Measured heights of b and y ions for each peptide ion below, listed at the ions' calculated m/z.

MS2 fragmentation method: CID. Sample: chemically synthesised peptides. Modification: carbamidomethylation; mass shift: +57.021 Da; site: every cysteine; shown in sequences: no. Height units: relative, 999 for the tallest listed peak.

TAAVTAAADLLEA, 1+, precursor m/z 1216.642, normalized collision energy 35
586.320	30	b7
657.357	50	b8
702.367	20	y7
772.384	130	b9
773.404	20	y8
874.452	20	y9
885.468	460	b10
973.520	10	y10
998.552	689	b11
1127.594	999	b12

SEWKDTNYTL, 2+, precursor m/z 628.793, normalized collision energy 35
217.082	120	b2
233.150	300	y2
323.645	10	b5²⁺
396.213	90	y3
403.161	100	b3
427.716	20	y7²⁺
510.256	70	y4
512.722	210	b8²⁺
520.756	170	y8²⁺
531.256	110	b4
563.246	999	b9²⁺
585.277	60	y9²⁺
611.304	599	y5
646.283	40	b5
726.330	40	y6
747.331	120	b6
854.425	110	y7
861.374	200	b7
1024.437	669	b8
1040.505	350	y8
1125.485	110	b9

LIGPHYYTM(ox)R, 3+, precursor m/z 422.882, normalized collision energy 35
227.175	60	b2
443.697	40	y6²⁺
520.735	999	y8²⁺
577.277	110	y9²⁺

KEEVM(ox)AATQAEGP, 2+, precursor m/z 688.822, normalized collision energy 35
258.145	50	b2
302.135	70	y3
373.172	120	y4
387.187	40	b3
486.256	150	b4
501.230	230	y5
502.740	60	b9²⁺
538.258	140	b10²⁺
602.278	759	y6
631.290	879	b12²⁺
633.291	250	b5
673.315	140	y7
704.328	200	b6
744.352	190	y8
775.365	829	b7
876.413	390	b8
891.388	180	y9
990.456	50	y10
1004.472	360	b9
1075.509	390	b10
1119.499	20	y11
1204.551	999	b11
1261.573	350	b12

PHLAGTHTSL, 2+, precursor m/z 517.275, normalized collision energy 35
219.134	116	y2
235.119	999	b2
320.182	70	y3
348.203	186	b3
357.688	70	b7²⁺
408.212	558	b8²⁺
419.240	139	b4
451.728	558	b9²⁺
457.241	163	y4
468.749	395	y9²⁺
476.262	116	b5
558.288	46	y5
577.309	116	b6
615.310	232	y6
686.347	511	y7
714.368	163	b7
799.431	813	y8
815.416	93	b8

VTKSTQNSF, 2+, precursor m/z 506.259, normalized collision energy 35
166.086	363	y1
201.123	373	b2
253.118	494	y2
323.182	10	b6²⁺
329.218	182	b3
367.161	333	y3
380.203	81	b7²⁺
406.201	363	y7²⁺
416.250	333	b4
423.719	868	b8²⁺
456.725	272	y8²⁺
495.220	303	y4
517.298	242	b5
596.267	232	y5
645.357	726	b6
683.299	515	y6
759.400	585	b7
811.394	999	y7
846.432	666	b8
912.442	323	y8

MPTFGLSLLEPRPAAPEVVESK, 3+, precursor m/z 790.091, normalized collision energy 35
234.145	10	y2
330.148	40	b3
345.687	10	y6²⁺
462.256	10	y4
477.217	20	b4
534.238	20	b5
561.324	30	y5
591.828	10	y11²⁺
640.354	509	y12²⁺
647.322	40	b6
671.863	30	b12²⁺
704.875	230	y13²⁺
720.389	10	b13²⁺
734.354	20	b7
761.417	170	y14²⁺
817.959	190	y15²⁺
847.438	20	b8
861.475	549	y16²⁺
904.474	40	b17²⁺
918.017	280	y17²⁺
946.528	999	y18²⁺
954.008	40	b18²⁺
960.522	40	b9
1003.543	30	b19²⁺
1020.062	519	y19²⁺
1026.547	50	y10
1068.064	100	b20²⁺
1070.586	569	y20²⁺
1089.565	120	b10
1111.580	30	b21²⁺
1119.112	350	y21²⁺
1279.700	30	y12

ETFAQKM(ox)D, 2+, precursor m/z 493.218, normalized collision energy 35
231.098	62	b2
281.080	156	y2
378.166	219	b3
409.175	999	y3
426.700	312	b7²⁺
428.697	62	y7²⁺
449.203	62	b4
537.234	500	y4
577.262	94	b5
608.271	468	y5
705.357	156	b6
755.339	343	y6

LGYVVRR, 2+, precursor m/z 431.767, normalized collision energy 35
171.113	84	b2
175.119	999	y1
265.182	96	y4²⁺
331.220	132	y2
334.176	265	b3
344.711	48	b6²⁺
346.714	421	y5²⁺
375.224	325	y6²⁺
529.357	169	y4
532.313	60	b5
688.414	566	b6
692.420	48	y5
749.442	48	y6

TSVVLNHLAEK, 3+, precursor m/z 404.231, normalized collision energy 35
189.087	180	b2
288.155	22	b3
347.193	22	y3
356.193	34	y6²⁺
387.224	22	b4
412.735	112	y7²⁺
460.277	11	y4
462.269	606	y8²⁺
511.803	999	y9²⁺
555.319	270	y10²⁺
824.462	22	y7

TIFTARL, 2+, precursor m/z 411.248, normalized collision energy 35
215.139	360	b2
304.182	30	y5²⁺
345.700	20	b6²⁺
359.240	20	y3
362.207	40	b3
460.288	70	y4
463.255	10	b4
607.356	999	y5
690.393	10	b6

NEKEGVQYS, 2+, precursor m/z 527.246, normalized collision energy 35
244.093	190	b2
251.119	40	b4²⁺
269.113	440	y2
372.188	70	b3
393.193	100	b7²⁺
397.172	210	y3
470.225	30	y8²⁺
474.725	999	b8²⁺
496.240	60	y4
501.230	150	b4
553.262	50	y5
558.252	40	b5
657.320	280	b6
682.304	120	y6
785.379	789	b7
810.399	460	y7
948.442	30	b8

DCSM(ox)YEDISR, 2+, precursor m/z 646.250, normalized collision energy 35
262.151	270	y2
276.065	220	b2
363.097	60	b3
375.235	130	y3
465.205	30	y7²⁺
490.262	350	y4
508.721	110	y8²⁺
510.132	150	b4
588.737	170	y9²⁺
619.305	490	y5
673.196	140	b5
782.368	609	y6
802.238	180	b6
917.265	90	b7
929.403	250	y7
1016.435	999	y8
1030.349	250	b8
1117.381	90	b9

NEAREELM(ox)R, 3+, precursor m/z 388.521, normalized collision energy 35
175.119	30	y1
218.123	20	y3²⁺
244.093	90	b2
300.640	20	b5²⁺
322.154	70	y2
365.162	60	b6²⁺
425.216	90	y6²⁺
435.238	50	y3
460.735	999	y7²⁺
471.231	20	b4
525.256	130	y8²⁺